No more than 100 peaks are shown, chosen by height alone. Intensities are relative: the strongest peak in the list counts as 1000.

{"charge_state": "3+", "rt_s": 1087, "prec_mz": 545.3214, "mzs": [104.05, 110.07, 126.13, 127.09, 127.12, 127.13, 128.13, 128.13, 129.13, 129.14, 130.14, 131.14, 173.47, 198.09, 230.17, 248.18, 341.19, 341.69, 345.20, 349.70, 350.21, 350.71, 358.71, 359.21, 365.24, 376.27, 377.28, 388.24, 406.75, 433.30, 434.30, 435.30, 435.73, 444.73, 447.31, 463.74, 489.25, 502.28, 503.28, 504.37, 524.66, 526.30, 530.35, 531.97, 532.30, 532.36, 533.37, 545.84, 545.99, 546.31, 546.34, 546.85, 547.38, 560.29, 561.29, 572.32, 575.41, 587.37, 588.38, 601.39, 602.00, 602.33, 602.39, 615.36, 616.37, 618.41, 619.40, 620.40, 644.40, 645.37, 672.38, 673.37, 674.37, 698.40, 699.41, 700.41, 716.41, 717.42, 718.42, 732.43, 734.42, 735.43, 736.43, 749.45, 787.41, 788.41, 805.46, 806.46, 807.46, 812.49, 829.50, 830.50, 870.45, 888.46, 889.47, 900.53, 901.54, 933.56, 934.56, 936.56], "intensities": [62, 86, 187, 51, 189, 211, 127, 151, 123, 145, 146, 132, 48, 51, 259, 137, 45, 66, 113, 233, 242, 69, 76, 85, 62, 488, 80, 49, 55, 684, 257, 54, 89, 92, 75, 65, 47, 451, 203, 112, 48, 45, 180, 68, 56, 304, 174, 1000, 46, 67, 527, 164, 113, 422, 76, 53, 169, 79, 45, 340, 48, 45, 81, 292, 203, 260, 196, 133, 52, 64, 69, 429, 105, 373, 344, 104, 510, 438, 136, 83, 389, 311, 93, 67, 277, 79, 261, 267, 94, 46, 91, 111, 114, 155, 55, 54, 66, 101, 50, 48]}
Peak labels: y1+ at 376.27; y2+ at 433.30; y3+ at 532.36; y4+ at 619.40; y5+ at 734.42; y6+ at 805.46; b2+ at 388.24; b3+ at 502.28; b4+ at 615.36; b5+ at 716.41; b6+ at 829.50; b7+ at 900.53; y4-H2O+ at 601.39; y5-H2O++ at 358.71; b5-H2O+ at 698.40; a4+ at 587.37; cleaved tag at 230.17; tag reporter at 126.13; tag reporter at 127.12; tag reporter at 127.13; tag reporter at 128.13; tag reporter at 128.13; tag reporter at 129.13; tag reporter at 129.14; tag reporter at 130.14; tag reporter at 131.14; y1+ isotope at 377.28; y2+ isotope at 434.30; y2+ 2nd isotope at 435.30; b3+ isotope at 503.28; y3+ isotope at 533.37; a4+ isotope at 588.38; y4-H2O+ isotope at 602.39; b4+ isotope at 616.37; y4+ isotope at 620.40; b5-H2O+ isotope at 699.41; b5-H2O+ 2nd isotope at 700.41; b5+ isotope at 717.42; b5+ 2nd isotope at 718.42; y5+ isotope at 735.43; y5+ 2nd isotope at 736.43; y6+ isotope at 806.46; y6+ 2nd isotope at 807.46
Peptide: [TMT6plex]-SANITIAN[Deamidated]SVGK[TMT6plex]
Probability: 0.99
Elemental formula: C65[13C]8H126N16[15N]2O23
Bonds covered: 10 of 11
Source protein: Ribosome-associated molecular chaperone SSB1 (SSB1, G0SCU5)
Residues: 503-514
Neutral mass: 1632.942 Da

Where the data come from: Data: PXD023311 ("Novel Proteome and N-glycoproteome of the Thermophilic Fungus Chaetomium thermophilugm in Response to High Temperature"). Origin (species): Thermochaetoides thermophila. Recorded for this sample: strain: CGMCC 3.17990; material: mycelium; medium: CCM medium; time: 3 days growth; temperature: 30, 50 and 55 °C mixed in one TMT set; fraction: 5. Digestion of the proteins employed trypsin. Acquired on Q Exactive Plus with HCD.